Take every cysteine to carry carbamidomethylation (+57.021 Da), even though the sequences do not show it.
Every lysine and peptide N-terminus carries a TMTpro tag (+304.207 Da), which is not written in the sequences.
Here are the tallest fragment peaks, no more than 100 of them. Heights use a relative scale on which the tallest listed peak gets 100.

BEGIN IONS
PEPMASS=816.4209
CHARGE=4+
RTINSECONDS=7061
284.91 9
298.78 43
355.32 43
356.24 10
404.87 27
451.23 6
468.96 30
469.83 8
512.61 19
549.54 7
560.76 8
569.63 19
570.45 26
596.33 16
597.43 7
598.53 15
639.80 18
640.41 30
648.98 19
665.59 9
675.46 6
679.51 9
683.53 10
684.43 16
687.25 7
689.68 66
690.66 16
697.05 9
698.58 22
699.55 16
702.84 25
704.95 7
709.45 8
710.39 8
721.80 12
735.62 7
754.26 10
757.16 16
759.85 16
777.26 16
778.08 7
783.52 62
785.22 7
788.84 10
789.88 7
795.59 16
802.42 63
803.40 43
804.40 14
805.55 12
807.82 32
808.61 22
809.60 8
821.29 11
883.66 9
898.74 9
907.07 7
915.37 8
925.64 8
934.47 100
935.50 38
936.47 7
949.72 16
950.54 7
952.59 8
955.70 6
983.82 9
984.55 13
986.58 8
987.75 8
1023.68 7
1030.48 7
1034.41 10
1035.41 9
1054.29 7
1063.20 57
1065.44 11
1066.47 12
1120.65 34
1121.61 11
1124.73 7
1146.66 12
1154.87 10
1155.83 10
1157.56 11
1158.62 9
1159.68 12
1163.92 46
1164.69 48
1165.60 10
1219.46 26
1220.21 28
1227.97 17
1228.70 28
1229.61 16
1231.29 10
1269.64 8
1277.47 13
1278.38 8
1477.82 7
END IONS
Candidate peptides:
#1 GPHLVQSDGTVPFWAHAGN(deam)AIPSSDQIR (prob. 60%)
Precursor neutral mass: 3261.654 Da
Fragment annotation: 298.78 b3 2+, 355.32 b4 2+, 404.87 b5 2+, 468.96 b6 2+, 512.61 b7 2+, 596.33 b3, 597.43 b3 M+1, 598.53 b9 2+, 648.98 b10 2+, 687.25 y6-H2O, 698.58 b11 2+, 709.45 b4, 710.39 y14-H2O 2+, 783.52 b20 3+, 802.42 y7, 821.29 b21 3+, 915.37 y8, 925.64 y17-H2O 2+, 934.47 y17 2+, 986.58 y9, 1023.68 b7, 1034.41 y19 2+, 1063.20 y20 2+, 1120.65 y21 2+, 1163.92 y22 2+, 1227.97 y23 2+, 1231.29 b21 2+, 1277.47 y24 2+

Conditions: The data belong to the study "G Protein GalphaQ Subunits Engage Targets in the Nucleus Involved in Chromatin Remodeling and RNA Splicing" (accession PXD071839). Species of origin: Homo sapiens. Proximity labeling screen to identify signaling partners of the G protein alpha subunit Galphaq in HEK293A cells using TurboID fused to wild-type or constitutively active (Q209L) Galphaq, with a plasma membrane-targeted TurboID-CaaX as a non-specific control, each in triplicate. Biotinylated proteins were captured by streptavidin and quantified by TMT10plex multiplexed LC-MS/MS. Conditions of this sample: strain: HEK293A; material: cells; extract: streptavidin pulldown of biotinylated proteins; multiplexed conditions: Galphaq(Q209L)-TurboID, Galphaq(wild type)-TurboID, TurboID-CaaX control. The enzyme used for digestion was trypsin. The spectra come from Orbitrap Fusion, and fragmentation was by CID. Fragment tolerance: 0.5 m/z.